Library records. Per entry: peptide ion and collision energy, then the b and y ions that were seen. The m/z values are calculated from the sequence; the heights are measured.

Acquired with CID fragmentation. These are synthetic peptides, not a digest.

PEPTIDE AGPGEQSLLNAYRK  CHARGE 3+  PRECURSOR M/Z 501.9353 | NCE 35
(147.11 1) "y1"
(152.11 1) "y2++"
(226.12 14) "b3"
(269.16 6) "y4++"
(283.14 17) "b4"
(303.21 3) "y2"
(326.18 10) "y5++"
(382.72 15) "y6++"
(412.18 23) "b5"
(439.27 8) "y7++"
(466.28 40) "y3"
(482.78 48) "y8++"
(537.31 16) "y4"
(540.24 6) "b6"
(546.81 158) "y9++"
(611.33 101) "y10++"
(627.27 4) "b7"
(639.84 249) "y11++"
(651.36 34) "y5"
(679.35 19) "b13++"
(688.37 1000) "y12++"
(716.88 150) "y13++"
(740.36 14) "b8"
(764.44 6) "y6"
(853.44 2) "b9"
(877.53 1) "y7"
(967.48 1) "b10"
(1201.58 1) "b12"

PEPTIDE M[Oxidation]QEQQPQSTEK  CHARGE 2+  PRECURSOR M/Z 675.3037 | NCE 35
(276.10 154) "b2"
(276.16 154) "y2"
(377.20 84) "y3"
(405.14 220) "b3"
(409.21 9) "y7++"
(464.24 166) "y4"
(473.24 10) "y8++"
(533.20 199) "b4"
(592.29 71) "y5"
(601.79 20) "y10++"
(661.26 636) "b5"
(689.35 1000) "y6"
(758.31 9) "b6"
(817.41 208) "y7"
(886.37 82) "b7"
(945.46 261) "y8"
(973.40 70) "b8"
(1074.45 338) "b9"
(1074.51 338) "y9"
(1202.56 12) "y10"
(1203.49 52) "b10"

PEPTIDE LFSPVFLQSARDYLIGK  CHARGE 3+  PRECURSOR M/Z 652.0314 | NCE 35
(204.13 1) "y2"
(261.16 74) "b2"
(317.22 1) "y3"
(348.19 39) "b3"
(430.30 1) "y4"
(445.24 1) "b4"
(468.27 2) "y8++"
(511.79 4) "y9++"
(544.31 2) "b5"
(575.81 7) "y10++"
(593.37 5) "y5"
(632.36 12) "y11++"
(681.36 1) "b12++"
(691.38 2) "b6"
(705.89 71) "y12++"
(708.39 1) "y6"
(755.42 29) "y13++"
(762.90 1) "b13++"
(803.95 341) "y14++"
(804.47 341) "b7"
(819.44 1) "b14++"
(847.47 1000) "y15++"
(864.49 1) "y7"
(921.00 62) "y16++"
(932.52 1) "b8"
(935.53 1) "y8"
(1019.56 1) "b9"
(1022.56 1) "y9"
(1090.59 1) "b10"
(1150.62 1) "y10"

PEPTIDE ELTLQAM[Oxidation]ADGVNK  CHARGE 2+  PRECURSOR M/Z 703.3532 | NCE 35
(243.13 37) "b2"
(261.16 185) "y2"
(302.16 1) "y6++"
(344.18 79) "b3"
(360.22 29) "y3"
(375.68 2) "y7++"
(411.19 95) "y8++"
(417.25 216) "y4"
(457.27 56) "b4"
(475.22 78) "y9++"
(532.27 340) "y5"
(582.29 412) "y11++"
(585.32 124) "b5"
(603.31 316) "y6"
(638.83 231) "y12++"
(656.36 68) "b6"
(750.35 375) "y7"
(803.40 100) "b7"
(821.38 1000) "y8"
(874.43 52) "b8"
(949.44 676) "y9"
(989.46 106) "b9"
(1046.48 27) "b10"
(1062.52 193) "y10"
(1145.55 166) "b11"
(1163.57 142) "y11"
(1259.59 59) "b12"
(1276.66 1) "y12"

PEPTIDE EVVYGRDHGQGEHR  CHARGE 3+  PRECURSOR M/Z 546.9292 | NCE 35
(175.12 53) "y1"
(221.11 1) "y3++"
(229.12 83) "b2"
(249.62 3) "y4++"
(312.18 267) "y2"
(328.19 30) "b3"
(342.16 54) "y6++"
(352.69 1) "b6++"
(410.20 2) "b7++"
(410.69 175) "y7++"
(441.22 11) "y3"
(468.21 11) "y8++"
(478.73 51) "b8++"
(491.25 10) "b4"
(498.24 178) "y4"
(507.24 24) "b9++"
(546.26 3) "y9++"
(548.27 6) "b5"
(571.27 44) "b10++"
(574.77 248) "y10++"
(599.78 10) "b11++"
(626.30 45) "y5"
(656.30 839) "y11++"
(664.30 249) "b12++"
(683.32 147) "y6"
(704.37 9) "b6"
(705.83 1000) "y12++"
(732.83 127) "b13++"
(755.37 14) "y13++"
(819.40 40) "b7"
(820.38 52) "y7"
(935.41 4) "y8"
(956.46 16) "b8"
(1013.48 1) "b9"
(1141.54 1) "b10"
(1198.56 1) "b11"
(1311.59 1) "y11"

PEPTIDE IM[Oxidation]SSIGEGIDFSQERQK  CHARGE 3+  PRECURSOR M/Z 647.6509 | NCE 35
(216.14 2) "y3++"
(261.13 44) "b2"
(275.17 3) "y2"
(280.66 1) "y4++"
(344.69 1) "y5++"
(348.16 16) "b3"
(388.21 6) "y6++"
(431.27 14) "y3"
(435.19 12) "b4"
(461.74 43) "y7++"
(519.25 11) "y8++"
(548.27 18) "b5"
(560.32 7) "y4"
(604.31 53) "y10++"
(605.30 8) "b6"
(668.83 17) "y11++"
(688.37 8) "y5"
(697.34 180) "y12++"
(734.34 3) "b7"
(753.88 68) "y13++"
(775.41 6) "y6"
(791.36 4) "b8"
(797.40 111) "y14++"
(833.89 3) "b15++"
(840.91 1000) "y15++"
(904.44 2) "b9"
(914.43 127) "y16++"
(922.47 22) "y7"
(1019.47 7) "b10"
(1037.50 5) "y8"
(1150.59 1) "y9"
(1166.54 1) "b11"
(1207.61 3) "y10"
(1253.57 1) "b12"
(1336.65 1) "y11"
(1381.63 1) "b13"
(1393.67 1) "y12"
(1510.67 1) "b14"
(1666.77 1) "b15"

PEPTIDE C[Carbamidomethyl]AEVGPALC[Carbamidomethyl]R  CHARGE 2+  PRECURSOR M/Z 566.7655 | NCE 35
(175.12 11) "y1"
(232.08 136) "b2"
(308.67 5) "y5++"
(335.15 114) "y2"
(337.18 12) "y6++"
(361.12 430) "b3"
(386.71 6) "y7++"
(448.23 59) "y3"
(451.23 11) "y8++"
(460.19 414) "b4"
(486.75 5) "y9++"
(517.21 158) "b5"
(519.27 11) "y4"
(614.26 5) "b6"
(616.32 402) "y5"
(673.35 1000) "y6"
(685.30 36) "b7"
(772.41 375) "y7"
(798.38 75) "b8"
(901.46 216) "y8"
(958.41 25) "b9"
(972.49 10) "y9"

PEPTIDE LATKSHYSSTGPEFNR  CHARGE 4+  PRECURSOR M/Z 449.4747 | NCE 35
(145.08 1) "y2++"
(175.12 9) "y1"
(185.13 21) "b2"
(207.64 1) "b4++"
(213.46 1) "b6+++"
(218.62 41) "y3++"
(251.16 3) "b5++"
(283.14 2) "y4++"
(286.18 6) "b3"
(289.16 54) "y2"
(296.82 4) "b8+++"
(319.68 3) "b6++"
(331.67 223) "y5++"
(360.18 37) "y6++"
(378.52 13) "b11+++"
(401.22 13) "b7++"
(410.88 111) "b12+++"
(414.27 17) "b4"
(432.20 43) "y11+++"
(436.23 464) "y3"
(444.73 4) "b8++"
(461.21 6) "y12+++"
(497.73 9) "y9++"
(501.30 12) "b5"
(502.91 40) "b14+++"
(503.91 9) "y13+++"
(537.59 17) "y14+++"
(538.77 73) "b10++"
(540.93 14) "b15+++"
(561.27 32) "y15+++"
(565.27 110) "y4"
(567.28 1000) "b11++"
(579.26 14) "y10++"
(615.81 28) "b12++"
(638.36 6) "b6"
(662.33 12) "y5"
(680.33 171) "b13++"
(719.35 3) "y6"
(753.86 5) "b14++"
(755.36 3) "y13++"
(801.43 6) "b7"
(841.40 1) "y15++"
(888.46 1) "b8"
(1076.54 1) "b10"

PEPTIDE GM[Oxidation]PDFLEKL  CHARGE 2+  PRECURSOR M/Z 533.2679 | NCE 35
(205.06 178) "b2"
(260.20 40) "y2"
(302.12 1) "b3"
(325.20 1) "y5++"
(382.71 3) "y6++"
(389.24 20) "y3"
(417.14 10) "b4"
(431.24 168) "y7++"
(467.72 88) "b8++"
(502.32 21) "y4"
(504.76 140) "y8++"
(564.21 19) "b5"
(649.39 18) "y5"
(677.30 26) "b6"
(764.42 12) "y6"
(806.34 90) "b7"
(861.47 1000) "y7"
(934.43 32) "b8"
(1008.51 1) "y8"

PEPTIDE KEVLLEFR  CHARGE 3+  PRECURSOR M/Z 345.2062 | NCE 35
(161.60 13) "y2++"
(175.12 303) "y1"
(179.11 4) "b3++"
(226.12 102) "y3++"
(235.65 35) "b4++"
(282.66 181) "y4++"
(292.19 338) "b5++"
(322.19 421) "y2"
(339.20 23) "y5++"
(356.72 168) "b6++"
(357.21 224) "b3"
(430.25 54) "b7++"
(451.23 1000) "y3"
(453.26 57) "y7++"
(470.30 755) "b4"
(564.31 157) "y4"
(583.38 169) "b5"
(677.40 1) "y5"
(712.42 7) "b6"
(776.47 1) "y6"

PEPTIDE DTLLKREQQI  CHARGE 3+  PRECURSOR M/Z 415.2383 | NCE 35
(132.10 64) "y1"
(217.08 232) "b2"
(260.16 12) "y2"
(286.18 23) "b5++"
(330.17 52) "b3"
(337.19 15) "y5++"
(364.23 49) "b6++"
(401.23 80) "y6++"
(428.75 15) "b7++"
(443.25 38) "b4"
(457.77 376) "y7++"
(514.32 1000) "y8++"
(517.26 97) "y4"
(556.81 575) "b9++"
(564.84 39) "y9++"
(571.34 15) "b5"
(673.36 5) "y5"
(727.45 2) "b6"
(801.46 1) "y6"
(856.49 1) "b7"
(984.55 1) "b8"

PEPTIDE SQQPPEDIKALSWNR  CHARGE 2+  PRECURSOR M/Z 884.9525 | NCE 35
(289.16 5) "y2"
(344.16 14) "b3"
(437.75 2) "y7++"
(441.21 5) "b4"
(475.24 22) "y3"
(494.29 3) "y8++"
(512.26 2) "b9++"
(538.26 2) "b5"
(562.27 116) "y4"
(604.32 2) "b11++"
(616.33 16) "y10++"
(664.85 47) "y11++"
(667.30 14) "b6"
(675.36 65) "y5"
(713.38 1000) "y12++"
(740.88 5) "b13++"
(746.39 98) "y6"
(777.41 31) "y13++"
(782.33 59) "b7"
(797.90 6) "b14++"
(841.44 25) "y14++"
(874.49 73) "y7"
(895.42 25) "b8"
(987.57 270) "y8"
(1023.51 11) "b9"
(1094.55 32) "b10"
(1102.60 55) "y9"
(1207.63 79) "b11"
(1231.64 13) "y10"
(1294.66 21) "b12"
(1328.70 123) "y11"
(1425.75 434) "y12"
(1480.74 8) "b13"
(1553.81 19) "y13"
(1594.79 8) "b14"

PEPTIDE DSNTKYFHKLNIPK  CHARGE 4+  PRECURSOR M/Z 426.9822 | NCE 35
(147.11 14) "y1"
(179.13 1) "y3++"
(203.07 51) "b2"
(236.15 5) "y4++"
(238.16 1) "y6+++"
(244.17 54) "y2"
(273.63 9) "b5++"
(283.85 34) "y7+++"
(292.69 10) "y5++"
(317.11 7) "b3"
(331.82 13) "b8+++"
(332.87 43) "y8+++"
(355.16 17) "b6++"
(356.74 61) "y6++"
(357.25 61) "y3"
(374.52 10) "b9+++"
(387.23 109) "y9+++"
(412.21 22) "b10+++"
(418.16 575) "b4"
(428.70 1) "b7++"
(429.92 3) "y10+++"
(450.23 3) "b11+++"
(463.61 319) "y11+++"
(471.29 27) "y4"
(497.22 22) "b8++"
(498.80 137) "y8++"
(501.62 1000) "y12+++"
(520.27 47) "b13+++"
(530.63 339) "y13+++"
(546.25 18) "b5"
(561.27 10) "b9++"
(580.33 144) "y9++"
(584.38 65) "y5"
(644.38 36) "y10++"
(674.84 11) "b11++"
(694.91 29) "y11++"
(709.32 21) "b6"
(712.47 26) "y6"
(731.38 23) "b12++"
(751.93 3) "y12++"
(779.90 1) "b13++"
(795.44 1) "y13++"
(849.53 2) "y7"
(856.38 2) "b7"
(993.44 1) "b8"
(996.60 1) "y8"

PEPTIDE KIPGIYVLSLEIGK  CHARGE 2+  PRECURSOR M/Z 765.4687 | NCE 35
(242.19 40) "b2"
(317.22 27) "y3"
(339.24 3) "b3"
(380.23 2) "y7++"
(386.24 2) "b7++"
(396.26 3) "b4"
(446.26 16) "y4"
(486.30 14) "b9++"
(509.34 22) "b5"
(511.30 1) "y9++"
(542.84 6) "b10++"
(559.34 17) "y5"
(596.35 4) "y11++"
(607.36 14) "b11++"
(644.88 1000) "y12++"
(646.38 224) "y6"
(672.41 17) "b6"
(692.42 14) "b13++"
(701.42 281) "y13++"
(759.46 55) "y7"
(771.48 3) "b7"
(858.53 45) "y8"
(884.56 21) "b8"
(971.59 8) "b9"
(1021.59 118) "y9"
(1084.68 12) "b10"
(1134.68 16) "y10"
(1191.70 23) "y11"
(1213.72 28) "b11"
(1288.75 567) "y12"
(1326.80 23) "b12"
(1383.82 10) "b13"
(1401.84 26) "y13"